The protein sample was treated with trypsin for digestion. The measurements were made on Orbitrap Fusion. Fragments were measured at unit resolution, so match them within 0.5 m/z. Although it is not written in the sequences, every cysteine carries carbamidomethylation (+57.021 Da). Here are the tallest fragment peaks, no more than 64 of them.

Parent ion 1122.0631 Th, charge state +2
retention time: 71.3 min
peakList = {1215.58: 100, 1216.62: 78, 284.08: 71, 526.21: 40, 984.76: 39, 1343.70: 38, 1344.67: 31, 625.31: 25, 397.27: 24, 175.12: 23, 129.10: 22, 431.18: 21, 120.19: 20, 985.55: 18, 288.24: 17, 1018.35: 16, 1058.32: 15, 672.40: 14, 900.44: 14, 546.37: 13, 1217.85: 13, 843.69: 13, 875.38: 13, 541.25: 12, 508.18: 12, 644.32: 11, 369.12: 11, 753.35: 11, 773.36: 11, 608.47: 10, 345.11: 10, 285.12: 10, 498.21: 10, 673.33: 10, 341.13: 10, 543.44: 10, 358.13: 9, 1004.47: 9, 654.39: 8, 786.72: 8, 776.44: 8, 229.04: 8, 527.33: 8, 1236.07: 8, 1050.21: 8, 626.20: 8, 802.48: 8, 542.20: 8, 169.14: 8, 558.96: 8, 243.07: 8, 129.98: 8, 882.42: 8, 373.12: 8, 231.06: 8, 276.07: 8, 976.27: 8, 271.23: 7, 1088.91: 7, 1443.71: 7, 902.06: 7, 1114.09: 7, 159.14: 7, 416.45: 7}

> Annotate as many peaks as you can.
175.12 y1 +R, 288.24 y2 +L, 546.37 y4 +EE, 776.44 y6 +TE, 875.38 y7 +V, 1004.47 y8 +E, 1215.58 y10 +PN, 608.47 y10²⁺, 1343.70 y11 +K, 786.72 y13²⁺ +EV, 984.76 y17²⁺, 1058.32 y18²⁺ +F, 129.10 b2 +GA, 276.07 b3 +F, 373.12 b4 +P, 900.44 b9, 271.23 y2-NH3, 541.25 b6-H2O, 654.39 b7-H2O, 882.42 b9-H2O, 345.11 a4, 644.32 a7, 773.36 a8, 672.40 b7 or y11²⁺, 120.19 imm F, 1216.62 y10 isotope, 1344.67 y11 isotope

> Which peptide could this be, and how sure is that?
GAFPADLEVKPNEVTEEELR
Probability: 99%